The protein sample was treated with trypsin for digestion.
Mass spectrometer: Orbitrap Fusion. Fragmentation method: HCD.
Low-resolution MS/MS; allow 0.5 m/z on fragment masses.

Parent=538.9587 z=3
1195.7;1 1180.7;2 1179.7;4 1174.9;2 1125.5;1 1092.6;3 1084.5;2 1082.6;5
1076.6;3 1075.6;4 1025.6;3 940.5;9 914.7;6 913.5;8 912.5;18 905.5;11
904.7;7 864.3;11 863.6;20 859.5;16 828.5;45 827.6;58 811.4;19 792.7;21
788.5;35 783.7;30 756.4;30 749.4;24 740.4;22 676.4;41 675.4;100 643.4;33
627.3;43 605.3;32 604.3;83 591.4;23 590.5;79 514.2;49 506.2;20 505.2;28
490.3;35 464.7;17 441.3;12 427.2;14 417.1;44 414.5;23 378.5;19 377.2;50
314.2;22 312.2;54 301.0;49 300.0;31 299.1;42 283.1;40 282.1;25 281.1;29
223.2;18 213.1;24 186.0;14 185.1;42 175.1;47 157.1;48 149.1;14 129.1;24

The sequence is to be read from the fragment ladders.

Neutral precursor mass: 1613.854 Da, from m/z 538.9587 at charge 3+.

y ions in order from the C-terminus, measured from water plus a proton (19.018):
y1 175.1: +156.1 = R
y3 377.2: +202.1 = a gap (could be A + M, or C + V, or D + S, or T + T, in either order)
y4 490.3: +113.1 = L/I
y5 604.3: +114.0 = N
y6 675.4: +71.1 = A
y7 788.5: +113.1 = L/I
y8 859.5: +71.0 = A
y10 1075.6: +216.1 = a gap (could be C + L/I, or D + T, or E + S, in either order)
Remaining mass between the last y ion and MH+: 539.3 = a gap, left open

b ladder as read from the N-terminus, with a proton (1.007) as the base:
b2 185.1: +184.1 = a gap (could be A + L/I, or P + S, in either order)
b4 441.3: +256.2 = tentatively K/Q + K/Q
b6 643.4: +202.1 = a gap (could be A + M, or C + V, or D + S, or T + T, in either order)
b7 756.4: +113.0 = L/I
b8 827.6: +71.2 = A
b9 940.5: +112.9 = L/I
b11 1125.5: +185.0 = a gap (could be A + N, or G + K/Q, in either order)

Joining the ladders at b 441.3 and y 1075.6: 99.0 = V
Joining the ladders at b 643.4 and y 1075.6: 103.1 = C

These singly charged ions give only part of the sequence: <gap 184.1><gap 256.2>VCLALANL<gap 202.1>R. Any L could be I.

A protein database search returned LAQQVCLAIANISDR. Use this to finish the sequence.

Gap 184.1 -> LA (184.121)
Gap 256.2 -> QQ (256.117)
Gap 202.1 -> SD (202.059)
Total: 1613.856 Da calculated, 1613.854 Da from the precursor.

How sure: secure
Identified fragments:
675.4 → y6
604.3 → y5
827.6 → b8
377.2 → y3
157.1 → y1-H2O or a2
175.1 → y1
185.1 → b2
676.4 → y6 iso1
490.3 → y4
788.5 → y7
643.4 → b6
605.3 → y5 iso1
756.4 → b7
414.5 → b8++
859.5 → y8
441.3 → b4
940.5 → b9
1075.6 → y10
1076.6 → y10 iso1
1125.5 → b11